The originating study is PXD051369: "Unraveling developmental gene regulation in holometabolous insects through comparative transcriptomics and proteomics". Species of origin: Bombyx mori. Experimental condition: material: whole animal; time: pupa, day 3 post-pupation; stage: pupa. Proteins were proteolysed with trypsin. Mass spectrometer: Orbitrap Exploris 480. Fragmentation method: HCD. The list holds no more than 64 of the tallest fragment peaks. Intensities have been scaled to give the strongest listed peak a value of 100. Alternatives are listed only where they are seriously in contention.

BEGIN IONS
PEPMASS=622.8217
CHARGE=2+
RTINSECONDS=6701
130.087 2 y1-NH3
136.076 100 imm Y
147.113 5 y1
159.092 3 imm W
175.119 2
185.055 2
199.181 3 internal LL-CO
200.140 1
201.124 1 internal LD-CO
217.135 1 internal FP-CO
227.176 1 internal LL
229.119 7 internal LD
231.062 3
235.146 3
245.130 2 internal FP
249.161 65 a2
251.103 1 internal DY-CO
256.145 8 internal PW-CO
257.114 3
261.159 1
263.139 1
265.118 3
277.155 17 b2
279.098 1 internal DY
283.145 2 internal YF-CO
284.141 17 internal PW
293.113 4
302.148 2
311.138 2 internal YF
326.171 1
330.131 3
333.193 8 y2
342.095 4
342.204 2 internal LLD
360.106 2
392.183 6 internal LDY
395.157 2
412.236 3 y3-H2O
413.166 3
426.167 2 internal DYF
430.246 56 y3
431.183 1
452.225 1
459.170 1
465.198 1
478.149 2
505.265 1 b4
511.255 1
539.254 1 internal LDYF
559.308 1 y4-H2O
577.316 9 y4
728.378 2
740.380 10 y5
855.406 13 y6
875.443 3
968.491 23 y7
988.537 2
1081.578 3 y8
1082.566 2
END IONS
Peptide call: YLLDYFPWK, very high
Elemental formula: C65H85N11O14 | Intensity explained: 87% | From protein: TBC1 domain family member 15 (101746633, A0A8R2C7J6) | Location: 321-329 | Taxon: Bombyx mori | Residues the ladder does not order: none